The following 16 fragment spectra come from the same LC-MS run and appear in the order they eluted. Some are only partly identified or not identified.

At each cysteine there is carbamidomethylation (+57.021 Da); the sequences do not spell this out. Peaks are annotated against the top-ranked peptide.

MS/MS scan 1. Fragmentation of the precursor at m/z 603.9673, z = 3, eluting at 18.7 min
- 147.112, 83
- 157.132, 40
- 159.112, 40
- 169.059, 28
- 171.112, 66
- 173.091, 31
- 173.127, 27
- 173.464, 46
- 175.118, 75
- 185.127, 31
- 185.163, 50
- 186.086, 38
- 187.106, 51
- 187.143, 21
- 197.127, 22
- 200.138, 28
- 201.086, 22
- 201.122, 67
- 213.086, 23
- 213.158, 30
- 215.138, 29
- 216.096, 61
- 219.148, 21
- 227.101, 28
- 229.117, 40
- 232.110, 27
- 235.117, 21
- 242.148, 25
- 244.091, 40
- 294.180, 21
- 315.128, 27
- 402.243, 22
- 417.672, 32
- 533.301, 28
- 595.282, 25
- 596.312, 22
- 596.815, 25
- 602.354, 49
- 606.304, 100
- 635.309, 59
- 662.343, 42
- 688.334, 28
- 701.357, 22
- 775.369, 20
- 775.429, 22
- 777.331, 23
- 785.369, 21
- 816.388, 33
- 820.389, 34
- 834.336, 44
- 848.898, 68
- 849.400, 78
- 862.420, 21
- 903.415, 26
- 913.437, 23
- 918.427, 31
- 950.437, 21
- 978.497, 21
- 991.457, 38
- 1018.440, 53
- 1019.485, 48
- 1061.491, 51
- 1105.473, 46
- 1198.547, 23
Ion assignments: none made
Top candidate: no peptide assigned

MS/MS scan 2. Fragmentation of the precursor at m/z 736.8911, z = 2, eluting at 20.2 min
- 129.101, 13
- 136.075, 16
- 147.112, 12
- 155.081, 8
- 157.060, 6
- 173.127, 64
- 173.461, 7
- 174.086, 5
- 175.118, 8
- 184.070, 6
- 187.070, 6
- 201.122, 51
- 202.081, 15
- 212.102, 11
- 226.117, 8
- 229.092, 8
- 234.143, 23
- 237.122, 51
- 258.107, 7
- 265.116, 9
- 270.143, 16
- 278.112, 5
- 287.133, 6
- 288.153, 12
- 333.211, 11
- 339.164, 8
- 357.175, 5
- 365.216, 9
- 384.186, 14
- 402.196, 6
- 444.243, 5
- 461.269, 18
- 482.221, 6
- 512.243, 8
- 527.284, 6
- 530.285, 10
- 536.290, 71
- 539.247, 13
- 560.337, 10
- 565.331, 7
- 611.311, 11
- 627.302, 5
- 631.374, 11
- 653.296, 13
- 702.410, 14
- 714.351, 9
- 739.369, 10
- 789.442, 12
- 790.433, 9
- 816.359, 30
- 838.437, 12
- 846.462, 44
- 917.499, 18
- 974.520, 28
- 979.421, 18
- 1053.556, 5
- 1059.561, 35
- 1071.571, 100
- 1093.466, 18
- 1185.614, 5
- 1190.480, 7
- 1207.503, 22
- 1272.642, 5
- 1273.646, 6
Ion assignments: y1 (147.112), y2 (234.143), y3 (333.211), y4 (461.269), y5 (560.337), y6 (631.374), y7 (702.410), y8 (789.442), y9 (846.462), y10 (917.499), y11 (974.520), y12 (1071.571), y12²⁺ (536.290), y13 (1185.614), y14 (1272.642), b2 (201.122), b3 (288.153), b4 (402.196), b7 (627.302), y1-H2O (129.101), y4-NH3 (444.243), y12-H2O (1053.556), y12-H2O²⁺ (527.284), b3-H2O (270.143), b4-H2O (384.186), b5-NH3 (482.221), b6-NH3 (539.247), a2 (173.127), int(PG) (155.081), int(SN-CO) (174.086), int(SN-H2O) (184.070), int(SN) (202.081), int(NP) (212.102), int(PGA) (226.117), int(AGSA) (287.133), y14 isotope (1273.646)
Top candidate: SLSNPGAGSAAVQVSK (99%)

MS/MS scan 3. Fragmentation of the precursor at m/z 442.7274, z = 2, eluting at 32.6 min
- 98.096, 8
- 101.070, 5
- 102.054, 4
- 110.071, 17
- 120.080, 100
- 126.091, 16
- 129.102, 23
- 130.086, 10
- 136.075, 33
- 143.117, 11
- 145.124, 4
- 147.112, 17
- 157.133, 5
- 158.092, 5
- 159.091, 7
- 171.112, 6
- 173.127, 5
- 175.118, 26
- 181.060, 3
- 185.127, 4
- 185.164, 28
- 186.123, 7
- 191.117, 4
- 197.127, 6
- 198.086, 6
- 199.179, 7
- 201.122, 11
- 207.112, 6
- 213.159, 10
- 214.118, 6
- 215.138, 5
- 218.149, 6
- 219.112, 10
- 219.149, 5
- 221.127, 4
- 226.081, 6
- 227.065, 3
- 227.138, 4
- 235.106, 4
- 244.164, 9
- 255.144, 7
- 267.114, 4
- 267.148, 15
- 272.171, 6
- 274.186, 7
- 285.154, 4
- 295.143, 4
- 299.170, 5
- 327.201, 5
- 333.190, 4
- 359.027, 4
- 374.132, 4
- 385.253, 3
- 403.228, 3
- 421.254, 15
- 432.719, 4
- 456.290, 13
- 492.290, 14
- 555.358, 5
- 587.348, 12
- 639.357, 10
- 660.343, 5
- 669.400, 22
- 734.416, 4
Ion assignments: y1 (175.118), y2 (274.186), y3 (421.254), y4 (492.290), y5 (639.357), y1-NH3 (158.092), b2-H2O (226.081), b2-NH3 (227.065), b3-NH3 (374.132), a1 (101.070), precursor-H2O²⁺ (432.719), imm. F (120.080)
Top candidate: QDFAFVR selected as M+2 (90%)

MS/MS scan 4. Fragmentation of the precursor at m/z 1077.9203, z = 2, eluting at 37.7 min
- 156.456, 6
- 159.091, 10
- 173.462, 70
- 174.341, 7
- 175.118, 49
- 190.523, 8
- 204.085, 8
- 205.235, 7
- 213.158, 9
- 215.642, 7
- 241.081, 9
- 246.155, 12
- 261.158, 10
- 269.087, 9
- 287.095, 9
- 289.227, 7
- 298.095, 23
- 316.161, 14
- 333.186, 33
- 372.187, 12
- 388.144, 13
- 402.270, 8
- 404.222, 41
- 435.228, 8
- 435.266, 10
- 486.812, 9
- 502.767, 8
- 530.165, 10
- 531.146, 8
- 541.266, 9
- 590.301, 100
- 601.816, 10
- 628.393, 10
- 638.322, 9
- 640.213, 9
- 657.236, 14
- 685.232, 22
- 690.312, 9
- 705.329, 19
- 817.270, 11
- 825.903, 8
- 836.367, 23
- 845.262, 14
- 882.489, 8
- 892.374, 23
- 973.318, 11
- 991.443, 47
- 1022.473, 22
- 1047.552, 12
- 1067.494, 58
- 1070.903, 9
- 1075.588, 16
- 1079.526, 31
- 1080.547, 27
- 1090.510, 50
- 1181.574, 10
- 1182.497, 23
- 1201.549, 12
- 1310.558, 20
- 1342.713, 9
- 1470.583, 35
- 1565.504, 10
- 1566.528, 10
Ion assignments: y1 (175.118), y2 (246.155), y3 (333.186), y4 (404.222), y5 (590.301), y6 (705.329), y7 (836.367), y9 (1022.473), y10 (1182.497), y11 (1310.558), y12 (1470.583), b3 (287.095), b4 (388.144), b6 (685.232), b7 (845.262), b8 (973.318), b13 (1565.504), y3-NH3 (316.161), b3-H2O (269.087), b5-H2O (530.165), b5-NH3 (531.146), a6 (657.236), a7 (817.270), int(CH) (298.095), imm. W (159.091)
Top candidate: N(+0.98)GNTCHCQCSVMDWASAR (85%) or NGN(+0.98)TCHCQCSVMDWASAR (10%)

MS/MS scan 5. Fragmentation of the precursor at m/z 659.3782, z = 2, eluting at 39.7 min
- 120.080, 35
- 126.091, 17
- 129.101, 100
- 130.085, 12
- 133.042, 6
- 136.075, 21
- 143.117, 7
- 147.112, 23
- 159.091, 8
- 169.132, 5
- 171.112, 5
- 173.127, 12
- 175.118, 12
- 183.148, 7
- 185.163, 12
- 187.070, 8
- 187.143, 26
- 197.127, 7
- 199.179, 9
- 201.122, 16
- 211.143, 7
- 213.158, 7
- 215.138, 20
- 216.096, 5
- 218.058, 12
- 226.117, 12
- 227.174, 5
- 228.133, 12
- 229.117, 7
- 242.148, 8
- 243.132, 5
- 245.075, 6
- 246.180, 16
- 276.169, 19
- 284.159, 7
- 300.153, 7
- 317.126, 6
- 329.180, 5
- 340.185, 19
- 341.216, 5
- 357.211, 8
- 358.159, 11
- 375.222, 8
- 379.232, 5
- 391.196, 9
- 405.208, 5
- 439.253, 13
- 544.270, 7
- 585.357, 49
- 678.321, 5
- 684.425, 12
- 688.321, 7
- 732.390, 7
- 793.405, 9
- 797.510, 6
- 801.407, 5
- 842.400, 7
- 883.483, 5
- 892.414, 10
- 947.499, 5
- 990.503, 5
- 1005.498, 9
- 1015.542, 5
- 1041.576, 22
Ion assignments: y1 (147.112), y2 (246.180), y3 (375.222), y5 (585.357), y6 (684.425), y7 (797.510), y9 (1041.576), b2 (276.169), b3 (391.196), b6 (732.390), y1-H2O (129.101), y1-NH3 (130.085), y3-H2O (357.211), int(PIE) (340.185), int(DEI) (358.159), int(EIVP) (439.253), imm. F (120.080)
Top candidate: FKDEIVPIEVK selected as M+1 (99%)

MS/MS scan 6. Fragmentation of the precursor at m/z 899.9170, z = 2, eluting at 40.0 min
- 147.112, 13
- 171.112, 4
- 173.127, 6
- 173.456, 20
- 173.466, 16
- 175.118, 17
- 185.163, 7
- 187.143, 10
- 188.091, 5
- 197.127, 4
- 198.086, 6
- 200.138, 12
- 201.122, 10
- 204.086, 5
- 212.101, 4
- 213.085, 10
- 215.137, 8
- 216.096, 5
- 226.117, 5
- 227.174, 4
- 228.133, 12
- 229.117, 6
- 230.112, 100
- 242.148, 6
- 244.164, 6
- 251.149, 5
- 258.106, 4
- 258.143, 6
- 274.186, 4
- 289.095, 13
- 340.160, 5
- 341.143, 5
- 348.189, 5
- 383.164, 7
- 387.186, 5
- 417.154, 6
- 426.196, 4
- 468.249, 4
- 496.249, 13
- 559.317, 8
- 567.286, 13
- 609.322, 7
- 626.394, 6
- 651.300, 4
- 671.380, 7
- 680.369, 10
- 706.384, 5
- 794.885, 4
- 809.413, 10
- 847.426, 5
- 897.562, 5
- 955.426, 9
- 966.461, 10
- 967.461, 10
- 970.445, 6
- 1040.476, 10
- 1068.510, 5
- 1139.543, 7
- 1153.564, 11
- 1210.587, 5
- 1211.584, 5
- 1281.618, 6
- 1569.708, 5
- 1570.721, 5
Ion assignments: y2 (230.112), b4 (383.164), b5 (496.249), b6 (567.286), b7 (680.369), b8 (809.413), b10 (1040.476), b11 (1153.564), b12 (1281.618), b14 (1569.708), y2-H2O (212.101), y2-NH3 (213.085), y3-H2O (340.160), y3-NH3 (341.143), int(QCQ) (417.154), b14 isotope (1570.721)
Top candidate: SASHIALECALQCQPN (99%)

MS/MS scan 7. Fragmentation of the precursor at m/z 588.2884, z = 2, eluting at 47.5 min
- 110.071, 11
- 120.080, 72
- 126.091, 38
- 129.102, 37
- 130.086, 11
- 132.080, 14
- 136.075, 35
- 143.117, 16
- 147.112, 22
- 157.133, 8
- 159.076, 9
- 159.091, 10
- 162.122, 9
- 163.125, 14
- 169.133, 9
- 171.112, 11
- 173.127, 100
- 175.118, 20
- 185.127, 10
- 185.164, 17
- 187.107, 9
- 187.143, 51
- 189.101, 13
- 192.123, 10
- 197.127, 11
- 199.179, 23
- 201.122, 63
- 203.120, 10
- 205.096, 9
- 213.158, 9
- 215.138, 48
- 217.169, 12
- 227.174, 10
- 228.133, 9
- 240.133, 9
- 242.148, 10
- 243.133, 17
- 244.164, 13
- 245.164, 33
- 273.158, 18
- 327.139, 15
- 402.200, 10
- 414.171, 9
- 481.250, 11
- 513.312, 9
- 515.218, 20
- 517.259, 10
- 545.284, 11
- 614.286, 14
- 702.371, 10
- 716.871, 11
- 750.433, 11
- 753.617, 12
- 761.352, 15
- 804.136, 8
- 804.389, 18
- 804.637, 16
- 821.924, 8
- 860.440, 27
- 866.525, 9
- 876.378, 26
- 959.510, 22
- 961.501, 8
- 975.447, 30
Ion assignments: y3 (327.139), y4 (414.171), y5 (515.218), y6 (614.286), y7 (761.352), y8 (876.378), y9 (975.447), b2 (201.122), a2 (173.127), imm. H (110.071), imm. F (120.080)
Top candidate: SIVDFVTSHGN (99%)

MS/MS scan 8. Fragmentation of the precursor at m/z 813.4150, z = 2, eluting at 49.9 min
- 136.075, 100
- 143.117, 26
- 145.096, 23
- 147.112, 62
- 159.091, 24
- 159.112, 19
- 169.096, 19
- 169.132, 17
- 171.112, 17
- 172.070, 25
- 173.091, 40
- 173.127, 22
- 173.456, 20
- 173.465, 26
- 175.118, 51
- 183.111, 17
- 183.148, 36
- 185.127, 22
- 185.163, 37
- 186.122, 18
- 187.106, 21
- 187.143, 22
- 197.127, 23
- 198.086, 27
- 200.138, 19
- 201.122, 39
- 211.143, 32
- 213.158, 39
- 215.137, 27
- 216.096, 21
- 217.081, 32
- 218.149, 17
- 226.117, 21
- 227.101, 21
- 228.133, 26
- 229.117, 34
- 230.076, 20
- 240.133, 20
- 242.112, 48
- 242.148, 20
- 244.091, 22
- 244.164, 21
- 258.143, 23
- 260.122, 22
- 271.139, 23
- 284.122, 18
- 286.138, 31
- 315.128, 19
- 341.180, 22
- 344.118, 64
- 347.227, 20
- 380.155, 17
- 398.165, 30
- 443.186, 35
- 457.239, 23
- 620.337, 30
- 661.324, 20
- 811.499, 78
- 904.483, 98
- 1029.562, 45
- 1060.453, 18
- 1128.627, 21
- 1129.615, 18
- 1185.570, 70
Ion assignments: y1 (147.112), y2 (218.149), y9 (904.483), b2 (173.091), b3 (260.122), y2-H2O (200.138), y2-NH3 (201.122), b3-H2O (242.112), b4-H2O (341.180), a2 (145.096), int(ASV-H2O) (240.133), int(GLA) (242.148), int(ASV) (258.143), imm. Y (136.075)
Top candidate: TASVDTFPGLANAYAK (80%)

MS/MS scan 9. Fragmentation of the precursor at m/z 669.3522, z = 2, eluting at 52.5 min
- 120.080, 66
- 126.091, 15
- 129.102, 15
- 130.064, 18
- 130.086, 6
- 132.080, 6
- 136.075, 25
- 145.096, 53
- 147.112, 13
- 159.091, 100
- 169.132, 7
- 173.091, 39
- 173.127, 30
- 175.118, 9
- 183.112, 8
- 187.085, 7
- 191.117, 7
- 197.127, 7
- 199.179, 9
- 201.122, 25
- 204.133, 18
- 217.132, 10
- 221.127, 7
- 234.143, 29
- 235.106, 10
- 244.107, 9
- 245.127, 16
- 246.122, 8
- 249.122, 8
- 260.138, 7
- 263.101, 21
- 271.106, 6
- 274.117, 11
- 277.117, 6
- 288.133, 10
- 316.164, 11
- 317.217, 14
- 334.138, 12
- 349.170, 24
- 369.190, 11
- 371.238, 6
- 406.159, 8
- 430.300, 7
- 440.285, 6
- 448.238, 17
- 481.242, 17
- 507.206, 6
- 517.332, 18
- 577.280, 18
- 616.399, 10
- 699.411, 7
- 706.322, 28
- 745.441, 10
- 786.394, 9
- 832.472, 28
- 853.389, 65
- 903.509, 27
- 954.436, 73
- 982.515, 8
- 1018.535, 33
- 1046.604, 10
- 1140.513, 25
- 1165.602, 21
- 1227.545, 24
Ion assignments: none made
Top candidate: unidentified

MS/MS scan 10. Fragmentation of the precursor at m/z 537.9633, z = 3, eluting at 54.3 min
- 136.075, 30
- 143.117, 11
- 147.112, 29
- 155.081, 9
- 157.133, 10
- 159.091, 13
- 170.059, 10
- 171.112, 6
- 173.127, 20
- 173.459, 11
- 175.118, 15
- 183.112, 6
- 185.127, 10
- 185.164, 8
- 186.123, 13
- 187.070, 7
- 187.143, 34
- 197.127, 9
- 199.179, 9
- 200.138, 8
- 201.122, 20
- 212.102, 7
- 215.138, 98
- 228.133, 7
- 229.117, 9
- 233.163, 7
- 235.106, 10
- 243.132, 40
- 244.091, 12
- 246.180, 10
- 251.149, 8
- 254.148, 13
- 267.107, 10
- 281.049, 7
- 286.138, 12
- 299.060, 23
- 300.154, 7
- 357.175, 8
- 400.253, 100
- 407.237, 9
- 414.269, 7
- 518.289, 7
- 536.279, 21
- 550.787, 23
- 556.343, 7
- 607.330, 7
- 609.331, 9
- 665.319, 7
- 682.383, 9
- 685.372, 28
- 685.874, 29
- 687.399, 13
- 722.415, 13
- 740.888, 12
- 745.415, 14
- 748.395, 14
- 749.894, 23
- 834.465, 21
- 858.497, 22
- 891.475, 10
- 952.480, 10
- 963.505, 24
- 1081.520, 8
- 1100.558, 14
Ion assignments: none made
Top candidate: unidentified

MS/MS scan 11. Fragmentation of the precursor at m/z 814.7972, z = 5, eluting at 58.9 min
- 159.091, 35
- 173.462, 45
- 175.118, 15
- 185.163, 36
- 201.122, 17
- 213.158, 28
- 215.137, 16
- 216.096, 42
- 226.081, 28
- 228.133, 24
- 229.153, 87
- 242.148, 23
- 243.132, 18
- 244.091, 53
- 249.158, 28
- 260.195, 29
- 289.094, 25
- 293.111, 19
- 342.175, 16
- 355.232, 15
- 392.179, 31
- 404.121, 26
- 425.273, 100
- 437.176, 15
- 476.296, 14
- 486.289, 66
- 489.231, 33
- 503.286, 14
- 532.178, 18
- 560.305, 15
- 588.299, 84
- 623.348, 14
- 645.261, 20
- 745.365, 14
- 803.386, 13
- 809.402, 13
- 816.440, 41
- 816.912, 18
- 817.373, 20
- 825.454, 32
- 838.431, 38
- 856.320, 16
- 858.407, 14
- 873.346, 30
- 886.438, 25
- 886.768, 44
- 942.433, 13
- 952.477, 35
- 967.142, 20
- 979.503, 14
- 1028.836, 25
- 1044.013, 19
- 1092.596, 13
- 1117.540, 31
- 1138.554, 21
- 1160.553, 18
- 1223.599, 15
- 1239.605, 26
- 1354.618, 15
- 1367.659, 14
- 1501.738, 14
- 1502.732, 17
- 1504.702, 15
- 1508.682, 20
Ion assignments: y2 (260.195), y4 (486.289), y5 (623.348), y7 (838.431), y8 (952.477), y9 (1138.554), y10 (1239.605), y11 (1367.659), y23³⁺ (886.438), y25³⁺ (967.142), y27³⁺ (1028.836), b2 (244.091), b3 (404.121), b4 (532.178), b5 (645.261), b7 (873.346), b2-H2O (226.081), b7-NH3 (856.320), a2 (216.096), int(GGL) (228.133), int(LNN) (342.175), int(LIQ) (355.232), imm. W (159.091), y23³⁺ isotope (886.768)
Top candidate: NECQLNNLNALEPDHRVESEGGLIQTWNSQHPELK (90%)

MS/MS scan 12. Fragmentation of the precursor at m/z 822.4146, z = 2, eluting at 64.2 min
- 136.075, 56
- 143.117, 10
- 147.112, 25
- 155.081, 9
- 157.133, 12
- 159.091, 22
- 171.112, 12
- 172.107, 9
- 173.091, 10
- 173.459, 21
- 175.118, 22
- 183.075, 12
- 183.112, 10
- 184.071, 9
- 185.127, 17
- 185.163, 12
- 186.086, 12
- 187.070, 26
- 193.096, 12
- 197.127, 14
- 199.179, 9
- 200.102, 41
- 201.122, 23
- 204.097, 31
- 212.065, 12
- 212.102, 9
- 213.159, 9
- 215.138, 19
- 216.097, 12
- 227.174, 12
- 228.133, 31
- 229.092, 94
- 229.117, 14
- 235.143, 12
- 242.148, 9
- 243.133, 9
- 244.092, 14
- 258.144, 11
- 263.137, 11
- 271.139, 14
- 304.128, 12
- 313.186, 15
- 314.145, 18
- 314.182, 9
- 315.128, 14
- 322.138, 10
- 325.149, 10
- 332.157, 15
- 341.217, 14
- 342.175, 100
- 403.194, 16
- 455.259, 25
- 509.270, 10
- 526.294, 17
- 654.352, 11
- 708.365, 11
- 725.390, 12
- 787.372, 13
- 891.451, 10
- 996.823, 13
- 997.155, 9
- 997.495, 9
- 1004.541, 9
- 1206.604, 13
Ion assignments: y2 (204.097), y3 (332.157), y4 (403.194), b2 (229.092), b3 (342.175), b4 (455.259), b5 (526.294), b6 (654.352), b7 (725.390), b10 (997.495), y2-H2O (186.086), y2-NH3 (187.070), y3-H2O (314.145), y3-NH3 (315.128), b2-NH3 (212.065), b3-NH3 (325.149), b5-NH3 (509.270), b7-NH3 (708.365), a3 (314.182), int(AQA) (271.139), int(LAQ) (313.186), int(NIL) (341.217)
Top candidate: NNILAQAGQSMLAQAN (99%)

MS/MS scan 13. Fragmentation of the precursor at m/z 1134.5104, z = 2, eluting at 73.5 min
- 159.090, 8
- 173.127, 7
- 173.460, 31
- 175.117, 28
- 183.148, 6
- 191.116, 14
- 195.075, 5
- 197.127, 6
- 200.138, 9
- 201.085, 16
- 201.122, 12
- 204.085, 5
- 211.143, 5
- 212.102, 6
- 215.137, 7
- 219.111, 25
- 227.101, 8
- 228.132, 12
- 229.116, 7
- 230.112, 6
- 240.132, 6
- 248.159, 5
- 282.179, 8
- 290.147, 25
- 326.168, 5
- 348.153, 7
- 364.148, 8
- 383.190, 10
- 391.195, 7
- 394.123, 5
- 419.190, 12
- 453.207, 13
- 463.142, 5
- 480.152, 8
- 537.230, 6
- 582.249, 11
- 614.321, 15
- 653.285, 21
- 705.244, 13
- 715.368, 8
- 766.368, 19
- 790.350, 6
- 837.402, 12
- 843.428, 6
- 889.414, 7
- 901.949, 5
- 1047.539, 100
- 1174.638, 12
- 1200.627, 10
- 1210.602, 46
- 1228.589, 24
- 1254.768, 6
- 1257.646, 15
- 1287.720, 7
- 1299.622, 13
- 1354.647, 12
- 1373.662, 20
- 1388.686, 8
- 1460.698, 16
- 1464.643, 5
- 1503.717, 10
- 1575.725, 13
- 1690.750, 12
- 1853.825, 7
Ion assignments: y1 (175.117), y6 (614.321), y7 (715.368), y8 (843.428), y11 (1200.627), y12 (1257.646), y13 (1388.686), y14 (1503.717)
Top candidate: ADCGFDVDMGPLFQTPAEAAR (90%)

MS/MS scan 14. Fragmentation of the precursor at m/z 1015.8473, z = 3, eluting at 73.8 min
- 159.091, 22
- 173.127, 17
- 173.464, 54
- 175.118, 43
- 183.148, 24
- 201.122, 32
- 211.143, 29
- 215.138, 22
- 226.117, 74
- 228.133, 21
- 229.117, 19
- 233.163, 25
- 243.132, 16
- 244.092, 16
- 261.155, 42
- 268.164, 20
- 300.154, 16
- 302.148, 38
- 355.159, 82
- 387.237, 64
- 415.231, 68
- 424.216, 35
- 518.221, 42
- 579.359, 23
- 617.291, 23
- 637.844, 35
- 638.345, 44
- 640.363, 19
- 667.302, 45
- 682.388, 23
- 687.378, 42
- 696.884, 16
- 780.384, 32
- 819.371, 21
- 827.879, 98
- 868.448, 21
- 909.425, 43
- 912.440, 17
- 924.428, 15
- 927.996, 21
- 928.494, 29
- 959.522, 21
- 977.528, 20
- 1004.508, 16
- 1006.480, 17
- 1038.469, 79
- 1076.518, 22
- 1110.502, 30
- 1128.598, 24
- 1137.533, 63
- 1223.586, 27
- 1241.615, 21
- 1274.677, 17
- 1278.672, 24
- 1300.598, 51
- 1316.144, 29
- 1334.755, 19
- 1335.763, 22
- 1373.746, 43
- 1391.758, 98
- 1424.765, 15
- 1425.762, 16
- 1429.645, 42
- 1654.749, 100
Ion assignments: none made
Top candidate: no reliable match

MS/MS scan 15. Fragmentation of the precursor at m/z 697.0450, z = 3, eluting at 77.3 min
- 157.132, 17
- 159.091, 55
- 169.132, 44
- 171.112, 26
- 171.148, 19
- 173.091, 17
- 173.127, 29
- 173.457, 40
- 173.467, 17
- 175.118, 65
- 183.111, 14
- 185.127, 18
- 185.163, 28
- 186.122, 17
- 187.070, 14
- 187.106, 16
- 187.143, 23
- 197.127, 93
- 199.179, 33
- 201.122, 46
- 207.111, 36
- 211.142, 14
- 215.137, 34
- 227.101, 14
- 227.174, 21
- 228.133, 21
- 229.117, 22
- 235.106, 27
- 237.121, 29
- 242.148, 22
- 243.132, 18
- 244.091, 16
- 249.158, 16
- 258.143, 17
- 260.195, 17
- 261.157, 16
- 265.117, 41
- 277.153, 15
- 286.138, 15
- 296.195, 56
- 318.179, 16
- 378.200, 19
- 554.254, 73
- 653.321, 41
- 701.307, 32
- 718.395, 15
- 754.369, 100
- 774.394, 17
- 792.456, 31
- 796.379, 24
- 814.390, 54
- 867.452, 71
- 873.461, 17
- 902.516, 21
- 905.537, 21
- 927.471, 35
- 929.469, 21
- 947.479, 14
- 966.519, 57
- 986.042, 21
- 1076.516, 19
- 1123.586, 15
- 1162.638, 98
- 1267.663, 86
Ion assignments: y1 (175.118), y4 (554.254), y5 (653.321), y6 (754.369), y7 (867.452), y8 (966.519), y10 (1162.638), b2 (173.091), b7 (701.307), b8 (814.390), b9 (927.471), b11 (1123.586), b8-H2O (796.379), int(GDL) (286.138), int(PVV) (296.195)
Top candidate: TADQGDLIIPVVITVYTDR (75%)

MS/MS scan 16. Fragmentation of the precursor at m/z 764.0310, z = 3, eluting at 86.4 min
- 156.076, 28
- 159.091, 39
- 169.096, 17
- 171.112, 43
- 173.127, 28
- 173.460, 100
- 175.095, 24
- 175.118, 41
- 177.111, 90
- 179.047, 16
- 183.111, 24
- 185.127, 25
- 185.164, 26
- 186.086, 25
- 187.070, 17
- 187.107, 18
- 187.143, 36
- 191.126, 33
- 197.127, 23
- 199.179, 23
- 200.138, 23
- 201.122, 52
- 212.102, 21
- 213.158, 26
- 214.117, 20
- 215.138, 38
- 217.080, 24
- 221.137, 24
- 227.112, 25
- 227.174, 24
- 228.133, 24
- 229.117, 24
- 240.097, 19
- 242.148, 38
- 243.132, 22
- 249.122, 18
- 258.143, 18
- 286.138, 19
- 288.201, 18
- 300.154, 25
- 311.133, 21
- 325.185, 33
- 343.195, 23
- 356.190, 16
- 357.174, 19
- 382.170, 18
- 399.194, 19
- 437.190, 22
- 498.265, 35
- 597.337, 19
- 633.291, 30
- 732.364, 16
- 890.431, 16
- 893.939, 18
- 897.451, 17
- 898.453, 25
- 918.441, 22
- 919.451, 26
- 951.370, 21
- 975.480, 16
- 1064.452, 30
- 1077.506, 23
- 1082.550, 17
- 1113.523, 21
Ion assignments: y1 (156.076), y2 (227.112), y4 (399.194), y5 (498.265), y6 (597.337), y8 (897.451), y10 (1113.523), b9 (951.370), b10 (1064.452), imm. W (159.091)
Top candidate: TGFHFCGGSLISENWVVTAAH (90%)

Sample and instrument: Benchmarking of proteomic stable isotope probing: peptides from E. coli grown with defined 13C enrichment (2%, 5%, 50%) were spiked into mouse fecal microbiome peptides at 10:1 or 100:1 ratios, in triplicate. The aim was to assess detection and atom% quantification of labeled peptides in a complex community background. Protein cleavage by trypsin. Setup: Orbitrap Fusion, HCD.